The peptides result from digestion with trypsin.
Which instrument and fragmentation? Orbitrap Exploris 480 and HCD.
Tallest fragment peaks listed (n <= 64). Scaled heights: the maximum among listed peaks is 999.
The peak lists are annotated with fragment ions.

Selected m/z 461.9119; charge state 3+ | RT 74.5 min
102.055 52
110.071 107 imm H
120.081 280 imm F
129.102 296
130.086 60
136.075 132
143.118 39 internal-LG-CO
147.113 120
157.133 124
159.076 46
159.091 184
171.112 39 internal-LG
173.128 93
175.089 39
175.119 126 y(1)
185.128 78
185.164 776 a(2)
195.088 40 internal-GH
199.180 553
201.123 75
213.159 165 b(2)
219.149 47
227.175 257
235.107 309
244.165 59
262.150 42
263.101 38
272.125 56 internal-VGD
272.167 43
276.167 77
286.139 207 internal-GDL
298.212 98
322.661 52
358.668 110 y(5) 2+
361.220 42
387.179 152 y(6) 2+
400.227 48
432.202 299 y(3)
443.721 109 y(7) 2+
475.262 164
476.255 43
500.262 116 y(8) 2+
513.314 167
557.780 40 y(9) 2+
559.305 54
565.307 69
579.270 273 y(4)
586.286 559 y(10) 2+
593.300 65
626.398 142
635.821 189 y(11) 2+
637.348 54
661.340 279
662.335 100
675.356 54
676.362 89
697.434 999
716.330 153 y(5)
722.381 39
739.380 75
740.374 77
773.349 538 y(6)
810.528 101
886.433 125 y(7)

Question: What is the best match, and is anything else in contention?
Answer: LVGDLLGHFPC[Carbamidomethyl]R, 99%
Probable second peptide in the scan: IIAILQPR, charge 2, m/z 462.30; its peaks: b(2) 227.175, b(3) 298.212, y(3) 400.227, y(4) 513.314, y(5) 626.398, y(6) 697.434